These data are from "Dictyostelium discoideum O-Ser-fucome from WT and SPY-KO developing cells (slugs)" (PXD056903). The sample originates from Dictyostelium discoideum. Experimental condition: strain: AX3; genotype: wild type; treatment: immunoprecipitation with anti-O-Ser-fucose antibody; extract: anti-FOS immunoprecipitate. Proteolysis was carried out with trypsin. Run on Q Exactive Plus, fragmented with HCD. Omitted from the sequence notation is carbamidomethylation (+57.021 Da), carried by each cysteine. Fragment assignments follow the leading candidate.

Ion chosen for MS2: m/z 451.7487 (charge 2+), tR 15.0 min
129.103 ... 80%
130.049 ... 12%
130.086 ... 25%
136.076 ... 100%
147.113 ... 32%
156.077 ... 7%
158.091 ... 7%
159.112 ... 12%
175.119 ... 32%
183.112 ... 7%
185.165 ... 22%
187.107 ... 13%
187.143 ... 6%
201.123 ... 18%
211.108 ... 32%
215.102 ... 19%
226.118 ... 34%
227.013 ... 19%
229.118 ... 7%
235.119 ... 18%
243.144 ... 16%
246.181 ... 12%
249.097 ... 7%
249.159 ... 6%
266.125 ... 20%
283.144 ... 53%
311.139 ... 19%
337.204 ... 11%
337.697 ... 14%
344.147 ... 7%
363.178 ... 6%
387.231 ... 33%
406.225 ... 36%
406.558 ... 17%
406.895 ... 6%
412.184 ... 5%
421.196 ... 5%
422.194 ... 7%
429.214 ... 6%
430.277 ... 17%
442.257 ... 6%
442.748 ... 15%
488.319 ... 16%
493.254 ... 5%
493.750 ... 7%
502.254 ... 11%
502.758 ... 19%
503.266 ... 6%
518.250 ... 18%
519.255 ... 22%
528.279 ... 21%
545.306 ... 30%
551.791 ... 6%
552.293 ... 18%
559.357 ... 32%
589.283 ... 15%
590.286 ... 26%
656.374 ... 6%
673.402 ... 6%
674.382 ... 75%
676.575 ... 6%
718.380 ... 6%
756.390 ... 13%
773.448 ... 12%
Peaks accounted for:
y1: 147.113
y2: 246.181
y4: 488.319
y5: 559.357
y6: 674.382
y6^2: 337.697
y7: 773.448
y7^2: 387.231
b1: 130.049
b2: 229.118
b3: 344.147
b7: 756.390
y1-H2O: 129.103
y1-NH3: 130.086
y6-H2O: 656.374
b2-H2O: 211.108
a2: 201.123
parent-H2O^2: 442.748
Peptide matches:
  (+42.01)-SVDANKVK, very strong, 98%
Elemental formula: C38H67N11O14
Matched intensity: 37%
Backbone bonds with an ion: 6 of 7
Measured neutral mass: 901.483 Da
Order not fixed by the main ion series: N5-K6